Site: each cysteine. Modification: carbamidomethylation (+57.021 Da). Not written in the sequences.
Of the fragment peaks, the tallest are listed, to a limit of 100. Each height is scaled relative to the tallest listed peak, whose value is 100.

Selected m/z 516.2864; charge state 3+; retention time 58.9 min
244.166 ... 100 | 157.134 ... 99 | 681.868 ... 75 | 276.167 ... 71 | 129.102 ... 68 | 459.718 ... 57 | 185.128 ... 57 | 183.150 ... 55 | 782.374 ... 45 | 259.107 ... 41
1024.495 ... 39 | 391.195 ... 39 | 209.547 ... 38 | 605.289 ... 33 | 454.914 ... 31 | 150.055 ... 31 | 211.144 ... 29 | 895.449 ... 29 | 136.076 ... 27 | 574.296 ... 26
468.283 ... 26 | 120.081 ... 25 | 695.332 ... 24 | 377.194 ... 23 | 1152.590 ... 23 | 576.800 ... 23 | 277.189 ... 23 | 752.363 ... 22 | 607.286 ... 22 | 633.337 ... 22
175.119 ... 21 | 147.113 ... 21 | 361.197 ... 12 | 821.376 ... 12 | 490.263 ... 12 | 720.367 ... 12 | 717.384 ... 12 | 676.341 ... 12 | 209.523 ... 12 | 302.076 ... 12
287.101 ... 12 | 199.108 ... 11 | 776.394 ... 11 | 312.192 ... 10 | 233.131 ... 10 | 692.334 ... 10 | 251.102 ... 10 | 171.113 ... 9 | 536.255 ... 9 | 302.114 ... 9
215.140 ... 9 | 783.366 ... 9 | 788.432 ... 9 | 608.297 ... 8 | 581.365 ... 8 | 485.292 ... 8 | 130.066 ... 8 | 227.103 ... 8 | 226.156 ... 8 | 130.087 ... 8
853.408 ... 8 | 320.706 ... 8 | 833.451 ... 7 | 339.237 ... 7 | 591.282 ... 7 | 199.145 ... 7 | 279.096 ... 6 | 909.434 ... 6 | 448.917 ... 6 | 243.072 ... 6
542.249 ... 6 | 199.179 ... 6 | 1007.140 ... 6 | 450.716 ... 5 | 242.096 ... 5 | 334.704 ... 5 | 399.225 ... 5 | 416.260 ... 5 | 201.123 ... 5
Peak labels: y1 +K (147.113), y2 +P (244.166), y5 +NSY (608.297), y6 +S (695.332), y7 +S (782.374), y8 +I (895.449), y9 +E (1024.495), y10 +K (1152.590), y10^2 (576.800), y11^2 +L (633.337), y12^2 +P (681.868), y12^3 (454.914), y13^2 +A (717.384), b2 +IA (185.128), y1-H2O (129.102), y1-NH3 (130.087), y2-H2O (226.156), y5-NH3 (591.282), a2 (157.134), internal PLK (339.237), internal PLKE (468.283), internal PLKEI (581.365), Y immonium (136.076)
Plausible peptides: {"IAPLKEISSNSYPK": "99%"}
Formula: C70H115N17O22; Theoretical neutral mass: 1545.8403 Da; Error: -1.9 ppm; Backbone bonds with an ion: 11 of 13; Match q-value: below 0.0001; Source protein: Beta-ketoacyl-[acyl-carrier-protein] synthase III (fabH, A0A3Q8CLD6); Organism: Liquorilactobacillus hordei; Observed mass: 1545.837 Da

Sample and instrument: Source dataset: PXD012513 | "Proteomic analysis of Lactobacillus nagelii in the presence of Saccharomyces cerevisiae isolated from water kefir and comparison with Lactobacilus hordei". Digest: trypsin. Instrument = Q Exactive HF; fragmentation = HCD.